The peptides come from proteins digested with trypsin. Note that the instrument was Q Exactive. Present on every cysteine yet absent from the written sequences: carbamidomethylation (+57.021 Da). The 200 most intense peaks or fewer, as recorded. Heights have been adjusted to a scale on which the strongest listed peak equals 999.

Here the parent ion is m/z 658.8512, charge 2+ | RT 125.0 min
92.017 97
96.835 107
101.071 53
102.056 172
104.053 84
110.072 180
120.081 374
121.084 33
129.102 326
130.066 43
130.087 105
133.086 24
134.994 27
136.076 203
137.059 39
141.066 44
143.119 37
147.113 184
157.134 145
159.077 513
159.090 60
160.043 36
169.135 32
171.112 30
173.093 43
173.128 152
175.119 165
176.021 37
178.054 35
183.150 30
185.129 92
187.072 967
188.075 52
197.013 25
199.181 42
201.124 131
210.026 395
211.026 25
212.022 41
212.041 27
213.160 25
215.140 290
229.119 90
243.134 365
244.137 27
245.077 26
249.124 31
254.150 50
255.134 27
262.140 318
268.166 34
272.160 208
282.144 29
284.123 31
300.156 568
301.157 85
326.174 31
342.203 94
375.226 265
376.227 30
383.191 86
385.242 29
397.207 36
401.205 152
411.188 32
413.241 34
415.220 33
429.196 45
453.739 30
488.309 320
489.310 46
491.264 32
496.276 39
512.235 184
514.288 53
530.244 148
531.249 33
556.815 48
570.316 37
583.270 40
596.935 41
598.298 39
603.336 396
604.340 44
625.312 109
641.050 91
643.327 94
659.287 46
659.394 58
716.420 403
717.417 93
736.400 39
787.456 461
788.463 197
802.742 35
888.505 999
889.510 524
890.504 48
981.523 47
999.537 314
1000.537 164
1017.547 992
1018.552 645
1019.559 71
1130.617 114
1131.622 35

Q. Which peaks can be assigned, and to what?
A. immonium E 102.056 | y1-18 129.102 | y1-17 130.087 | y1 147.113 | AI-28 internal 157.134 | a2 159.077 | TA internal 173.093 | AI internal 185.129 | b2 187.072 | b2 iso1 188.075 | LD-28 internal 201.124 | IE-28 internal 215.140 | LD internal 229.119 | IE internal 243.134 | IE internal iso1 244.137 | y2 262.140 | a3 272.160 | b3-18 282.144 | b3 300.156 | b3 iso1 301.157 | LDL internal 342.203 | y3 375.226 | y3 iso1 376.227 | a4 401.205 | b4-18 411.188 | ALDL internal 413.241 | AIET internal 415.220 | b4 429.196 | y4 488.309 | y4 iso1 489.310 | b5-18 512.235 | b5 530.244 | b5 iso1 531.249 | y10-18^2+ 556.815 | b6-18 583.270 | y5 603.336 | y5 iso1 604.340 | y6 716.420 | y7 787.456 | y7 iso1 788.463 | y8 888.505 | y8 iso1 889.510 | y9-18 999.537 | y9-18 iso1 1000.537 | y9 1017.547 | y9 iso1 1018.552 | y9 iso2 1019.559

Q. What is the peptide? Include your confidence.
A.
* DAIETALDLLDK	almost certain, 99%

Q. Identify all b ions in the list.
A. b2, b3, b4 and b5.

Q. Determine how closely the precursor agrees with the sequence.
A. The deviation from the calculated m/z of 658.8508 is +0.6 ppm.